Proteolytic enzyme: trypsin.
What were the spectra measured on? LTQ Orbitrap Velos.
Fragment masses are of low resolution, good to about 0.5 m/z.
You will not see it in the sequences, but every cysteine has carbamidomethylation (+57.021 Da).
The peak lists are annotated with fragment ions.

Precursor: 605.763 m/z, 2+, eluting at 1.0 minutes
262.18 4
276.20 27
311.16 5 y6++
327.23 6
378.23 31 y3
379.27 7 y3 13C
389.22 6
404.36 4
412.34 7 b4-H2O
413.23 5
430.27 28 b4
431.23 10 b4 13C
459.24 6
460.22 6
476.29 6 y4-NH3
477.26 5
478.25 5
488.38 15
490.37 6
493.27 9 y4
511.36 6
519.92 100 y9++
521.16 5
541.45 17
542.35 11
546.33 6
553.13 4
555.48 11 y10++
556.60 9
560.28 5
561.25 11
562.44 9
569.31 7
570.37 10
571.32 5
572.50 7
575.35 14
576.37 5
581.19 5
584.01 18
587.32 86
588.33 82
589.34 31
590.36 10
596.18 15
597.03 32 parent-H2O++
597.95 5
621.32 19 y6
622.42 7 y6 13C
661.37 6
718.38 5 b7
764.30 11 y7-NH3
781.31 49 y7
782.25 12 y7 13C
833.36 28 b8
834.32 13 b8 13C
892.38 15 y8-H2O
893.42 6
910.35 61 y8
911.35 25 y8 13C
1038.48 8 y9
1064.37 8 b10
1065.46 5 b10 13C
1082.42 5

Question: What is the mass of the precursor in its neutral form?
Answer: The calculation (m/z − 1.00728) × 2 returns 1209.511 Da.

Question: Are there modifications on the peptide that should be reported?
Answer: No.

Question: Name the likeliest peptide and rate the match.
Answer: TAKECGADCAK [99%]

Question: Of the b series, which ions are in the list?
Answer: b4, b7, b8 and b10.

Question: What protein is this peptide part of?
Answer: N-acetylneuraminate-9-phosphate synthase (Nans, A0A8I6GKW3), residues 42 to 52.

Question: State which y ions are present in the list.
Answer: y3, y4, y6, y7, y8, y9 and y10.

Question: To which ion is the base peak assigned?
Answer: The ion observed at m/z 519.92 is y9++. It represents the last 9 residues (KECGADCAK), charge 2+.